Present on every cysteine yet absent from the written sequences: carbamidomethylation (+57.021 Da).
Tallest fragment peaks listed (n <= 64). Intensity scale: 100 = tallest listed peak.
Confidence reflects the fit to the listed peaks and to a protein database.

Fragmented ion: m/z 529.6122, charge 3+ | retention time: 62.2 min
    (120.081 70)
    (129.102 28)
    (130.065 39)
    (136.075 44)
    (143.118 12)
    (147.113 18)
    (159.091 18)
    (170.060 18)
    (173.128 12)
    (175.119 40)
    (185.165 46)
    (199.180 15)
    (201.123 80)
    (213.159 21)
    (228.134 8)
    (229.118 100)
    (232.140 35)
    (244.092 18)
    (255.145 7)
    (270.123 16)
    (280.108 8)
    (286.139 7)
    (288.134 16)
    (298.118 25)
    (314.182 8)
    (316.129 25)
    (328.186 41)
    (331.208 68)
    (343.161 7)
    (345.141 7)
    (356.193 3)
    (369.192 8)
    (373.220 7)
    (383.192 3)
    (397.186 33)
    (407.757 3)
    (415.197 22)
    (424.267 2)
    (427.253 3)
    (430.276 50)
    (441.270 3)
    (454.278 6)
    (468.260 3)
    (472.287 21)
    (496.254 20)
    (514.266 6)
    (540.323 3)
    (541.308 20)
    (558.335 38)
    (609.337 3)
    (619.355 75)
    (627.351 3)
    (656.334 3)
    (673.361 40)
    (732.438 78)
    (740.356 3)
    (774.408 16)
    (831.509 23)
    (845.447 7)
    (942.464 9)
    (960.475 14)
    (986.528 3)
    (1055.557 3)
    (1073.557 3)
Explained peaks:
y1 +R: 175.12
y2 +G: 232.14
y3 +V: 331.21
y4 +V: 430.28
y5 +Q: 558.34
y6 +D: 673.36
y7 +T: 774.41
y8 +A: 845.45
y9 +D: 960.48
y10 +I: 1073.56
b2 +EW: 316.13
b3 +V: 415.20
b4 +V: 514.27
b5 +I: 627.35
y3-NH3: 314.18
y5-NH3: 541.31
y6-NH3: 656.33
y9-H2O: 942.46
b2-H2O: 298.12
b3-H2O: 397.19
b4-H2O: 496.25
b5-H2O: 609.34
a2: 288.13
int VI-CO: 185.17
int ID-CO: 201.12
int VI: 213.16
int QV: 228.13
int ID: 229.12
int DQ: 244.09
int VID: 328.19
int DQV: 343.16
int TDQ: 345.14
int VVID: 427.25
immonium W: 159.09
Proposed peptides:
1. EWVVIDATDQVVGR (prob. 0.99)
Modifications: none | Elemental formula: C70H111N19O23 | Theoretical neutral mass: 1585.8100 Da | Backbone bonds with an ion: 12 of 13 | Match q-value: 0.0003 | Neutral mass: 1585.815 Da | Residues the ladder does not order: E1-W2

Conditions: Digestion: trypsin. The instrument was Q Exactive HF.